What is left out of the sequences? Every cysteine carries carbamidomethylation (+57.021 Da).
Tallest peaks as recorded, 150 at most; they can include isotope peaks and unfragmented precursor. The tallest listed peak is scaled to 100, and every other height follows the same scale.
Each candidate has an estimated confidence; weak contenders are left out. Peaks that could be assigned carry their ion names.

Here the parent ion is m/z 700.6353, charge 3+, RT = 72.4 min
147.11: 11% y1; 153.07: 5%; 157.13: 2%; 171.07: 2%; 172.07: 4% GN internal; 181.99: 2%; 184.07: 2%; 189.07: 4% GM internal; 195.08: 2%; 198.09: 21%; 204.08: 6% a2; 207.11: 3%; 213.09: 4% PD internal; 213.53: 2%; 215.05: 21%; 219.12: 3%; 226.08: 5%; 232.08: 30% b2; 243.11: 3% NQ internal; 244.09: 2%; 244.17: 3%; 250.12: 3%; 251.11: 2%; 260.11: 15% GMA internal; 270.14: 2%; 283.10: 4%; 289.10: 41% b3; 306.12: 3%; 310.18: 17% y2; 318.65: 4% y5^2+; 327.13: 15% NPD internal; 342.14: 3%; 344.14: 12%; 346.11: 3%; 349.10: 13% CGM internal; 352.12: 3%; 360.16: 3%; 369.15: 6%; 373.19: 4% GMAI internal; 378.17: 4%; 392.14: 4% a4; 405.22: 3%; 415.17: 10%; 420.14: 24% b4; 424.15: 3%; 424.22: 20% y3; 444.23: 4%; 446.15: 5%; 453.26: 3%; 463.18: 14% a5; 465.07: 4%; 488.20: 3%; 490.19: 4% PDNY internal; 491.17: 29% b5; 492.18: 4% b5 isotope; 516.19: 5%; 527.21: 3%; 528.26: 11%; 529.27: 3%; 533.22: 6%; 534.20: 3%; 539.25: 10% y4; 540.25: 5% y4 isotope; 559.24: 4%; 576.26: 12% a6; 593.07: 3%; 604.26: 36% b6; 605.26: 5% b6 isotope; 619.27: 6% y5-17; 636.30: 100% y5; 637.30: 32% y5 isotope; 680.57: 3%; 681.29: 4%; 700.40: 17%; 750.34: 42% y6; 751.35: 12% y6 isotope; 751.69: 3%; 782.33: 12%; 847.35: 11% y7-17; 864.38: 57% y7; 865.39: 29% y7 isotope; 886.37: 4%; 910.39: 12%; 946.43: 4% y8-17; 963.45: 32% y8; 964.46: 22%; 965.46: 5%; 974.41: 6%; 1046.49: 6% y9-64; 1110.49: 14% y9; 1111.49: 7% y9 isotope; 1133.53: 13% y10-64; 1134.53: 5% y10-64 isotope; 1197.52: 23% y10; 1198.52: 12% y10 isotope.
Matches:
* ACGMAIGNQSM(ox)VNNPDNYK [95%]
Calculated mass: 2098.8870 Da
Mass error: -1.4 ppm
Cleavages seen: 15 of 18
Measured neutral mass: 2098.884 Da
Residues whose order the peaks leave open: A1-C2, G7-Q9

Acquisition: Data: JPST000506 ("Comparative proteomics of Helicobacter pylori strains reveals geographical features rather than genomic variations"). Experimental condition: organism: Helicobacter pylori. Protease for the digest: trypsin.